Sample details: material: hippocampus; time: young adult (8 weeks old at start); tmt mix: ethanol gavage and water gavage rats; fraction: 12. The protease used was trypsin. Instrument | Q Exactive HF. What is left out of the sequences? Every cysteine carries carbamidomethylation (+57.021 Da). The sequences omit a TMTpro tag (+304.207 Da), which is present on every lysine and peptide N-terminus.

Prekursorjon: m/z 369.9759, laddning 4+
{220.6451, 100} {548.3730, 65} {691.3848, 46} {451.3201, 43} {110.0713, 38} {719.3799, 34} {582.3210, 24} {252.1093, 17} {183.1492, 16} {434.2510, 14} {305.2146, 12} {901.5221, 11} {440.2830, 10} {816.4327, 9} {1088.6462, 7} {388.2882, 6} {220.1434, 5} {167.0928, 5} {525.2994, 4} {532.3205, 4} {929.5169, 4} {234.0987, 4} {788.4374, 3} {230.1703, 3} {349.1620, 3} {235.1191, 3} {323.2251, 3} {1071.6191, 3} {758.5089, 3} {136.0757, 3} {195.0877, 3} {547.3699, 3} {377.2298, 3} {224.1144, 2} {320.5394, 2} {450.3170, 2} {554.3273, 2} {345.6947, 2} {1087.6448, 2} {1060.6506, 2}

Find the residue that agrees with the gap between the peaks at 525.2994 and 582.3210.
The match is glycine (G): gap 57.0216, residue mass 57.0215.

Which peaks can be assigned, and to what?
* 451.3201 = y1 +K
* 548.3730 = y2 +P
* 758.5089 = y4 +PI
* 525.2994 = b2 +YG
* 582.3210 = b3 +G
* 719.3799 = b4 +H
* 816.4327 = b5 +P
* 929.5169 = b6 +I
* 440.2830 = a1
* 554.3273 = a3
* 691.3848 = a4
* 788.4374 = a5
* 901.5221 = a6
* 167.0928 = int. GH-CO
* 195.0877 = int. GH
* 235.1191 = int. HP
* 252.1093 = int. GGH
* 349.1620 = int. GGHP
* 110.0713 = imm(H)
* 136.0757 = imm(Y)
* 305.2146 = intact tag

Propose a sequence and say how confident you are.
#1 YGGHPIPK (99%)

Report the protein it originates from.
Filamin-C (Flnc, D3ZHA0), residues 1231 to 1238.

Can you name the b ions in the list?
b2, b3, b4, b5 and b6.